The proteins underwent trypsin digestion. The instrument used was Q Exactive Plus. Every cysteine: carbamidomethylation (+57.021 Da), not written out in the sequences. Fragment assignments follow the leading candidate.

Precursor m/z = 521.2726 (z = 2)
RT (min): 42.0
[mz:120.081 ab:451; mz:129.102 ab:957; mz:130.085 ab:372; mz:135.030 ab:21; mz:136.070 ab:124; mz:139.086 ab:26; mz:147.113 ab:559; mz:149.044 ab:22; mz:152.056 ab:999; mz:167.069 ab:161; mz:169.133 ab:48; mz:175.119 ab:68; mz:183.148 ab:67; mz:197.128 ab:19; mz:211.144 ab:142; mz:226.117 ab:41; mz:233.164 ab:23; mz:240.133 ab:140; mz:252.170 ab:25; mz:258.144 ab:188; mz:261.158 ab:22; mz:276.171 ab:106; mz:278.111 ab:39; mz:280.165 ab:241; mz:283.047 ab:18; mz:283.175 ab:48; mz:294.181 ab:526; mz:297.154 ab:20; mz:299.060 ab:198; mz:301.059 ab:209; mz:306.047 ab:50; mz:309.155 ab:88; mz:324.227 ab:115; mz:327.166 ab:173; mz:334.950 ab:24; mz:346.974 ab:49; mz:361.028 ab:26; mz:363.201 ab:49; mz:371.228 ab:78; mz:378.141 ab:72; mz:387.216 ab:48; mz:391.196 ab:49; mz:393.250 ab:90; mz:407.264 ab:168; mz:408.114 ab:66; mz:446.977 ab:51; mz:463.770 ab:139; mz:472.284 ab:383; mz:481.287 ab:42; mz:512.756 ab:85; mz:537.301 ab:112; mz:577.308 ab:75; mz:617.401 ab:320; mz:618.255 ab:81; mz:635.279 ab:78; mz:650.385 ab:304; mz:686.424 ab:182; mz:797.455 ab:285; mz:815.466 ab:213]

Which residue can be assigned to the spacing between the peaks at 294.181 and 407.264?
The step is 113.083; leucine or isoleucine (L/I) has residue mass 113.084 and matches it.

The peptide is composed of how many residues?
Number of residues: 8.

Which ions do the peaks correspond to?
y1 +K 147.113, y2 +F 294.181, y3 +L 407.264, y5 +PL 617.401, b2 +KE 258.144, b5 +S(+79.97)PL 635.279, y1-H2O 129.102, y1-NH3 130.085, y2-H2O 276.171, y6-H3PO4 686.424, y7-H3PO4 815.466, b2-H2O 240.133, b3-H3PO4 327.166, b3-NH3 408.114, b5-H3PO4 537.301, b5-NH3 618.255, b6-H3PO4 650.385, b7-H3PO4 797.455, prec-H3PO4 2+ 472.284, prec-NH3 2+ 512.756, internal PL-CO 183.148, internal PL 211.144, internal LF-CO 233.164, internal LF 261.158, internal PLL 324.227, internal S(+79.97)PL 378.141, imm(F) 120.081

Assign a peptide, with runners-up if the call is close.
KES(+79.97)PLLFK
ID confidence: 99%
Next best: none in contention

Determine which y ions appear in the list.
y1, y2, y3 and y5.

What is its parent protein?
Moesin (MSN, P26038), residues 72 to 79.

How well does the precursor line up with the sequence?
We calculate m/z 521.2727, so the error is -0.1 ppm.